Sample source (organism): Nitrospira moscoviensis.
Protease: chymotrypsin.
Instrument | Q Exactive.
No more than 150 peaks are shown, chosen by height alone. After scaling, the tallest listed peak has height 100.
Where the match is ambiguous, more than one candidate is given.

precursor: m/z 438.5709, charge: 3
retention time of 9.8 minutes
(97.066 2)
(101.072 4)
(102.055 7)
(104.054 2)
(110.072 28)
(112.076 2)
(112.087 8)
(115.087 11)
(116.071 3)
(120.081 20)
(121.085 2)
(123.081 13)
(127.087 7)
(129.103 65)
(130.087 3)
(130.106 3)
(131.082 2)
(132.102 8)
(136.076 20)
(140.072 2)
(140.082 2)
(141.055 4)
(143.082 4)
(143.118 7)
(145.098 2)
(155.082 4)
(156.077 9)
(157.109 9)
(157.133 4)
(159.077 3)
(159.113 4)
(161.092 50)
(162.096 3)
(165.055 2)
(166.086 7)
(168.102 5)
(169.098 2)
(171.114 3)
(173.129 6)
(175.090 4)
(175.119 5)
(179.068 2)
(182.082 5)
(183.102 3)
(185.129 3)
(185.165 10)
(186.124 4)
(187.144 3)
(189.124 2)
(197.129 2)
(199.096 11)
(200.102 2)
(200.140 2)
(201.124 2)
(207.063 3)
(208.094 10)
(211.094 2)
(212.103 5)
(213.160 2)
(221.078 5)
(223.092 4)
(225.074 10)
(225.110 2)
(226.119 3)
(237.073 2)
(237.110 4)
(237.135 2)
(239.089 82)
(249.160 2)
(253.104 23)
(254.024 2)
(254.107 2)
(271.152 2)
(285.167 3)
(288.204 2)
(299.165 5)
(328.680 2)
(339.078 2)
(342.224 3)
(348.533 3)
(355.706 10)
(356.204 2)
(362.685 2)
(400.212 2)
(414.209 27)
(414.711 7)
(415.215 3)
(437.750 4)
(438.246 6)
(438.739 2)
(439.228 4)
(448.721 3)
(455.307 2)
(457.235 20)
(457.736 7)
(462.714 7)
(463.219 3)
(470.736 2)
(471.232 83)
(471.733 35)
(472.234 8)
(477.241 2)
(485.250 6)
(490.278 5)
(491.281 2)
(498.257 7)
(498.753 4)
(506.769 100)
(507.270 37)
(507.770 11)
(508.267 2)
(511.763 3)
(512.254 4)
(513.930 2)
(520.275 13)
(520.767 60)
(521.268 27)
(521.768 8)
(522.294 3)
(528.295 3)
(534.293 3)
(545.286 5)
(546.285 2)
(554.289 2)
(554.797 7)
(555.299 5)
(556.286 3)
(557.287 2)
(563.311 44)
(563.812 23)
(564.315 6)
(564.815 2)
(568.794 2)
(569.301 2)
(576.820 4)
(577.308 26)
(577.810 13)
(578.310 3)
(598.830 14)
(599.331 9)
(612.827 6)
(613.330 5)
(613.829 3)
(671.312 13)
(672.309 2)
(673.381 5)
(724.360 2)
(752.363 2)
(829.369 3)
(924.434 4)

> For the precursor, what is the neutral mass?
A neutral mass of 1312.691 Da follows from (m/z − 1.00728) × 3.

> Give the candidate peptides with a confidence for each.
RQEAADRNVIAA
Estimated probability: 0.99

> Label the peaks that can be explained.
immonium Q at 101.072; immonium E at 102.055; immonium R-NH3 at 112.087; y2-H2O at 143.082; y2 at 161.092; y2 iso1 at 162.096; b3-NH3++ at 199.096; b2 at 285.167; b3 at 414.209; b3 iso1 at 415.215; b8-NH3++ at 462.714; b8-NH3++ iso1 at 463.219; b8++ at 471.232; b8++ iso1 at 471.733; b8++ iso2 at 472.234; b4 at 485.250; b9-H2O++ at 511.763; b9-NH3++ at 512.254; b9++ at 520.767; b9++ iso1 at 521.268; b9++ iso2 at 521.768; b5 at 556.286; b10-NH3++ at 568.794; b10-NH3++ iso1 at 569.301; b10++ at 577.308; b10++ iso1 at 577.810; b10++ iso2 at 578.310; b11++ at 612.827; b11++ iso1 at 613.330; b11++ iso2 at 613.829; b6 at 671.312; b6 iso1 at 672.309; b8-NH3 at 924.434

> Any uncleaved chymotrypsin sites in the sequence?
None.

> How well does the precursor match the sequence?
The m/z should be 438.5689 in theory, so the error is +4.6 ppm.

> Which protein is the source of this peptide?
OmpA-like domain-containing protein (NITMOv2_2507, A0A0K2GD97), residues 250 to 261.

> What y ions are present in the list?
y2.